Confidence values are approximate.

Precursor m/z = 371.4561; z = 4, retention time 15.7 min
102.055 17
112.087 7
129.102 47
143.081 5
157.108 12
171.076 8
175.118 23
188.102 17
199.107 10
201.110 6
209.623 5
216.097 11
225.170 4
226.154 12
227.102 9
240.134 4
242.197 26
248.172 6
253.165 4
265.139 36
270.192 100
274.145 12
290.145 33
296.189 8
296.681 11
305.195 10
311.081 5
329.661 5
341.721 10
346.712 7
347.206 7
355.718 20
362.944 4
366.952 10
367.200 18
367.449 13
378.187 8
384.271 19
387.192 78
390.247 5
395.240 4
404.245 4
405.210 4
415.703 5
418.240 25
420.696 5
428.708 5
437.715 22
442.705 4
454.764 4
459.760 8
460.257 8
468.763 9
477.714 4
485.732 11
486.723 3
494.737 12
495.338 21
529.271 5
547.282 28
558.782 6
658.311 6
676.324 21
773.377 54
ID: RLPKNTPEEKDR, probability 99%
Formula: C62H107N21O21; Theoretical neutral mass: 1481.7950 Da; Matched intensity: 85%; Protein: Formimidoyltransferase-cyclodeaminase (FTCD, O95954); Position in protein: 424-435; Observed mass: 1481.795 Da; Residues whose order the peaks leave open: R1-L2
Identified fragments:
102.055 17 Imm-E
112.087 7 Imm-R-17
129.102 47 unassigned
143.081 5 unassigned
157.108 12 y1-18
171.076 8 unassigned
175.118 23 y1
188.102 17 int NT-28
199.107 10 int TP
201.110 6 y3-17^2+
209.623 5 y3^2+
216.097 11 int NT
225.170 4 unassigned
226.154 12 int PK
227.102 9 int PE
240.134 4 unassigned
242.197 26 a2
248.172 6 b4^2+
253.165 4 b2-17
265.139 36 y4-18^2+
270.192 100 b2
274.145 12 y4^2+
290.145 33 y2
296.189 8 b5-18^2+
296.681 11 b5-17^2+
305.195 10 b5^2+
311.081 5 unassigned
329.661 5 y5-18^2+
341.721 10 unassigned
346.712 7 b6-18^2+
347.206 7 b6-17^2+
355.718 20 b6^2+
362.944 4 unassigned
366.952 10 precursor-18^4+
367.200 18 precursor-17^4+
367.449 13 precursor-17^4+ isotope
378.187 8 y6-18^2+
384.271 19 unassigned
387.192 78 y6^2+
390.247 5 unassigned
395.240 4 b7-18^2+
404.245 4 b7^2+
405.210 4 y10^3+
415.703 5 unassigned
418.240 25 y3
420.696 5 unassigned
428.708 5 y7-18^2+
437.715 22 y7^2+
442.705 4 unassigned
454.764 4 unassigned
459.760 8 b8-18^2+
460.257 8 b8-17^2+
468.763 9 b8^2+
477.714 4 unassigned
485.732 11 y8-18^2+
486.723 3 unassigned
494.737 12 y8^2+
495.338 21 b4
529.271 5 y4-18
547.282 28 y4
558.782 6 y9^2+
658.311 6 y5-18
676.324 21 y5
773.377 54 y6

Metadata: The analysed material came from Homo sapiens. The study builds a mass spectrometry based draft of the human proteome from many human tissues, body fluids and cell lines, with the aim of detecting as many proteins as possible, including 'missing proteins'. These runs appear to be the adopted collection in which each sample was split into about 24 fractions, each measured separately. Dissociation method: HCD.